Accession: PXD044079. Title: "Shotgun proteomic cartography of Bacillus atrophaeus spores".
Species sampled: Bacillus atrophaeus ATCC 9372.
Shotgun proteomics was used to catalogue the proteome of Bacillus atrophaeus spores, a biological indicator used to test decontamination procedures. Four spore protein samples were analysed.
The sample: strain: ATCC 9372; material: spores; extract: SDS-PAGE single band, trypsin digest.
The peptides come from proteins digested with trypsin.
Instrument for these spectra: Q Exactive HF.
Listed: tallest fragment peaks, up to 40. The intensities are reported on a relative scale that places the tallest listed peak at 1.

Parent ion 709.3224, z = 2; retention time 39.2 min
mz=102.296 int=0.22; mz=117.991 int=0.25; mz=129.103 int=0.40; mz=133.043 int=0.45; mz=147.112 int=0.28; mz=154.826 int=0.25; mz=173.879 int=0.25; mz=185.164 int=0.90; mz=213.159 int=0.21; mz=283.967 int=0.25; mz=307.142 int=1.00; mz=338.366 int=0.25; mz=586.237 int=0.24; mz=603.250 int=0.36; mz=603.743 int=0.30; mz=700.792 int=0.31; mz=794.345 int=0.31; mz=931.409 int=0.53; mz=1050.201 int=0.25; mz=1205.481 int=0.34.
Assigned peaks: y1-H2O = 129.103, Imm-C(cam) = 133.043, y1 = 147.112, a2 = 185.164, b2 = 213.159, y2 = 307.142, y9^2 = 603.250, y6 = 794.345, y7 = 931.409, y9 = 1205.481
Sequence: LVC[+57.0215]NHMNLEC[+57.0215]K
Posterior probability: 0.99
Mods: carbamidomethylation on C3 and carbamidomethylation on C10 | Molecular formula: C57H96N18O18S3 | Matched intensity: 65% | Bond coverage: 5 of 10 | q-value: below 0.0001 | Protein: CTP synthase (pyrG, A0ABN3ZDM4) | Position in protein: 260-270